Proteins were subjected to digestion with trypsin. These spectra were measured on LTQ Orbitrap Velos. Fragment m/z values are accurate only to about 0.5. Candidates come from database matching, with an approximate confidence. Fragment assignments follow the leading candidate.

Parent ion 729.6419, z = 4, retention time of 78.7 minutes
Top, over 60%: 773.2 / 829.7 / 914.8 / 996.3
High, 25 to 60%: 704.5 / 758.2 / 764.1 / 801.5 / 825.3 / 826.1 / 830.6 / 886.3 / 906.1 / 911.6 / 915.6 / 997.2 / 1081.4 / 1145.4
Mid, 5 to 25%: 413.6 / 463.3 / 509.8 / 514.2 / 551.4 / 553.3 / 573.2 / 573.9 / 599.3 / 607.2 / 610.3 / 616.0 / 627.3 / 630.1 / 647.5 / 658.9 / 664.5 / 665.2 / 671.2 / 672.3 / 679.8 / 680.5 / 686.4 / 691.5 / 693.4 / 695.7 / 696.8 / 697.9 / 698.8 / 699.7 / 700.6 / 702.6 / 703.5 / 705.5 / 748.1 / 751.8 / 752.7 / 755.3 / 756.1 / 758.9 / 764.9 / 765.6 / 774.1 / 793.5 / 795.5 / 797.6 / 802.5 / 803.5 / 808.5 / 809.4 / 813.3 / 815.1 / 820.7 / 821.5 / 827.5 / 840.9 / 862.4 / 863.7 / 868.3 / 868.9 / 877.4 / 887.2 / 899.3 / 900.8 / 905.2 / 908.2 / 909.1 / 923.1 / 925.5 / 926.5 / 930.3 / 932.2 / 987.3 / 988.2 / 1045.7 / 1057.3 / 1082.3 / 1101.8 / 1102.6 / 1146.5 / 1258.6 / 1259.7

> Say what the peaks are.
- y6+, 647.5
- y7+ +G, 704.5
- y11+, 1101.8
- y15++, 773.2
- y16++ +I, 829.7
- y17++ +L, 886.3
- y18++ +G, 914.8
- y19++ +Y, 996.3
- y20++ +V, 1045.7
- y21++ +A, 1081.4
- y24+++ +ALQ, 825.3
- y26+++ +EE, 911.6
- b5+, 514.2
- b6+ +L, 627.3
- b7+ +Q, 755.3
- b9+ +AV, 925.5
- b12+ +YGL, 1258.6
- b17++, 908.2
- b8-NH3+, 809.4
- y7-H2O+ or b13++, 686.4
- y22+++ or y15-H2O++, 764.1
- y22++ or b11+, 1145.4
- y7+ isotope, 705.5
- b7+ isotope, 756.1
- b9+ isotope, 926.5
- y11+ isotope, 1102.6
- b12+ isotope, 1259.7

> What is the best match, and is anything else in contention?
SPEEALQAVYGLIEGKEPSNVGTTKVAK, 99%